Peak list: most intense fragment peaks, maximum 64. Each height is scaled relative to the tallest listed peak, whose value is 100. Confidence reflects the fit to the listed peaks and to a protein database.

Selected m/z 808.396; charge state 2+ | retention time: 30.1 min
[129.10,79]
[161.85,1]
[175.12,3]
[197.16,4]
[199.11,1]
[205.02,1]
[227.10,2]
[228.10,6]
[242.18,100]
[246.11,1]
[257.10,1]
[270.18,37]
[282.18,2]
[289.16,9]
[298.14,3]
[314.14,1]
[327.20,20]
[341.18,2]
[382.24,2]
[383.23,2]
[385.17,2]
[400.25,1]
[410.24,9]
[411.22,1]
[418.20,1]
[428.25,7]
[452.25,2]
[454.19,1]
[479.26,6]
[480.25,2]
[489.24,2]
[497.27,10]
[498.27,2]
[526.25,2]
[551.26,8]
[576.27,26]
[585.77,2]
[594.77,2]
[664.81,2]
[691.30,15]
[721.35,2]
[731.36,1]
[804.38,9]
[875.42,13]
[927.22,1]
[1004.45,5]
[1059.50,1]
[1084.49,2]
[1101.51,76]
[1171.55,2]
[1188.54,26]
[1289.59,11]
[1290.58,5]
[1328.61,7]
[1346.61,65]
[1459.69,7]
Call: [Carbamidomethyl]-VLGTSPEAIDSAENR (prob. 70%)
Peak identities:
- 242.18: a2
- 129.10: a1
- 1101.51: y10
- 1346.61: y13
- 270.18: b2
- 576.27: y5
- 1188.54: y11
- 327.20: b3
- 691.30: y6
- 875.42: y8
- 1289.59: y12
- 497.27: b5-H2O
- 289.16: y2
- 804.38: y7
- 410.24: b4-H2O
- 551.26: y10²⁺
- 1328.61: y13-H2O
- 428.25: b4
- 1459.69: y14
- 228.10: int(GTS-H2O)
- 1004.45: y9
- 298.14: int(PEA)
- 175.12: y1
- 489.24: y4
- 721.35: y14-H2O²⁺
- 227.10: int(PE)
- 585.77: y11-H2O²⁺
- 1084.49: y10-NH3
- 664.81: y13-H2O²⁺
- 594.77: y11²⁺
- 385.17: int(SPEA)
- 418.20: y3
- 400.25: a4
- 411.22: int(PEAI)
- 314.14: int(SPE)
- 199.11: int(PE-CO)
- 246.11: int(GTS)

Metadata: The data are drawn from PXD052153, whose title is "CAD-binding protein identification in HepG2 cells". The specimen is from Homo sapiens. Sample conditions: strain: HepG2; material: cell lysate; genotype: stable expression of FLAG-tagged CAD; treatment: pull-down with bait FLAG-CAD; extract: anti-FLAG M2 affinity purification, on-bead tryptic digest. Digestion enzyme: trypsin. Precursors were fragmented using HCD; instrument: Q Exactive.